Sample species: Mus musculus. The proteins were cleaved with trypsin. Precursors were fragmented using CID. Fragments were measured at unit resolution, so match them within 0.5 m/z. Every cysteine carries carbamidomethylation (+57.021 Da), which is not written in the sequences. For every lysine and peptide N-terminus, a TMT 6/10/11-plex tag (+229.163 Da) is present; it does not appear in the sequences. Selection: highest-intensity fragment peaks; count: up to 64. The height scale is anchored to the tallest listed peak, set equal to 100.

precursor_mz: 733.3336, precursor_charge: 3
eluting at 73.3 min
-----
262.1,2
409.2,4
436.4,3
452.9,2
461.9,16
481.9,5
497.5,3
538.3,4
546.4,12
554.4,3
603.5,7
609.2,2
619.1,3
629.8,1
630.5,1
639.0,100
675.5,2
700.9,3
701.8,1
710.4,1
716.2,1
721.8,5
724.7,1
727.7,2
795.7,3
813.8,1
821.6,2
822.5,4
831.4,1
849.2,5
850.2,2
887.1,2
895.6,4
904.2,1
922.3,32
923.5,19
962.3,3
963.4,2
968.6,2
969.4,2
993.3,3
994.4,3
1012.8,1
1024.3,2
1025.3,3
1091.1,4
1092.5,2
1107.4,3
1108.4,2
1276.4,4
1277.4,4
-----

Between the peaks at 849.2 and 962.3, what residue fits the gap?
Difference 113.1, in line with leucine or isoleucine (L/I) (residue mass 113.1).

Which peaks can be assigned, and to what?
409.2 = y(3); 922.3 = y(8); 461.9 = y(8)^2+; 993.3 = y(9); 1107.4 = y(10); 554.4 = y(10)^2+; 619.1 = y(11)^2+; 849.2 = b(6); 962.3 = b(7); 546.4 = b(8)^2+; 1276.4 = b(10); 639.0 = b(10)^2+; 821.6 = b(14)-H2O^2+; 850.2 = b(6) 13C; 963.4 = b(7) 13C; 1108.4 = y(10) 13C

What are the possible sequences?
TADDGCLENAPDTAEFSR
Posterior probability: 0.99

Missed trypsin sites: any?
The peptide contains none.

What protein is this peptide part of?
Neuroendocrine protein 7B2 (Scg5, P12961), residues 125 to 142.

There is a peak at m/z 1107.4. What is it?
It is y(10) at m/z 1107.4: the last 10 residues (NAPDTAEFSR), charge 1+.